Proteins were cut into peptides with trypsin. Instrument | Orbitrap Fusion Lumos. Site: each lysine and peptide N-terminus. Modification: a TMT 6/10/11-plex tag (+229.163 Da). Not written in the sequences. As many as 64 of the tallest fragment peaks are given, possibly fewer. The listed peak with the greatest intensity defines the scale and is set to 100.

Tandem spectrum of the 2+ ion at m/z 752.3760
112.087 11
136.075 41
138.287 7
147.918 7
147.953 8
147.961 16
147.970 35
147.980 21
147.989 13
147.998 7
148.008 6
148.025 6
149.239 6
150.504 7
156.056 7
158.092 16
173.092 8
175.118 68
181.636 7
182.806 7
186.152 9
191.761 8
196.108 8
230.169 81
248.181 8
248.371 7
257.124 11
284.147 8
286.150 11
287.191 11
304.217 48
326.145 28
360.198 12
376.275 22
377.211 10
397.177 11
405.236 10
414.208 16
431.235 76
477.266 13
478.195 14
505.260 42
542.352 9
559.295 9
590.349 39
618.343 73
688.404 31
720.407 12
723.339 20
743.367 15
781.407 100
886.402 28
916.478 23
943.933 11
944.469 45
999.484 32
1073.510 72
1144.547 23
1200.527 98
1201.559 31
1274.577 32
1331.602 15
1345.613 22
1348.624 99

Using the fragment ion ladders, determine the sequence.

The precursor appears at m/z 752.3760 with charge 2+; its neutral mass is 1502.737 Da.

y ions: C-terminus first, starting mass water plus a proton (19.018):
y1 175.118: +156.100 = R
y3 360.198: +185.080 = tentatively A + N, or G + Q, order unknown
y4 431.235: +71.037 = A
y6 723.339: +292.104 = tentatively E + Y, order unknown
y7 886.402: +163.063 = Y
y8 999.484: +113.082 = L/I
Step from the last y ion to MH+: 504.26 = tentatively M(+15.99) + Q, after taking off the terminal +229.16, order unknown

Start at 1.007 (a proton) and follow the b series from the N-terminus:
b1 287.191: +286.184 = G with the terminal +229.16
b(n) 505.260: +218.069 = tentatively A + M(+15.99), or M + S, order unknown
b(n) 618.343: +113.083 = L/I
b(n) 781.407: +163.064 = Y
b(n) 944.469: +163.062 = Y
b(n) 1073.510: +129.041 = E
b(n) 1144.547: +71.037 = A
b(n) 1201.559: +57.012 = G
From the final b ion to the full peptide (MH+, water subtracted): 284.18 = tentatively Q + R, order unknown

Joining the ladders at b 1201.559 and y 175.118: 128.07 = Q

What the steps support is G<218.069>LYYEAGQR; they leave the rest open. Mass does not tell L from I, so L stands for either.

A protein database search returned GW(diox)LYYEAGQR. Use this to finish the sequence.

218.069: W(diox), 218.069 by calculation
Total: 1502.736 Da calculated, 1502.737 Da from the precursor.

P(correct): 0.90
Fragment ions: 175.118 (y1) | 360.198 (y3) | 431.235 (y4) | 723.339 (y6) | 886.402 (y7) | 999.484 (y8) | 287.191 (b1) | 505.260 (b2) | 618.343 (b3) | 781.407 (b4) | 944.469 (b5) | 1073.510 (b6) | 1144.547 (b7) | 1201.559 (b8) | 158.092 (y1-NH3) | 286.150 (y2-NH3) | 414.208 (y4-NH3) | 1200.527 (y9-NH3) | 477.266 (a2) | 590.349 (a3) | 916.478 (a5) | 743.367 (precursor-H2O^2) | 257.124 (internal-AGQ) | 112.087 (Imm-R-NH3) | 136.075 (Imm-Y) | 230.169 (cleaved tag)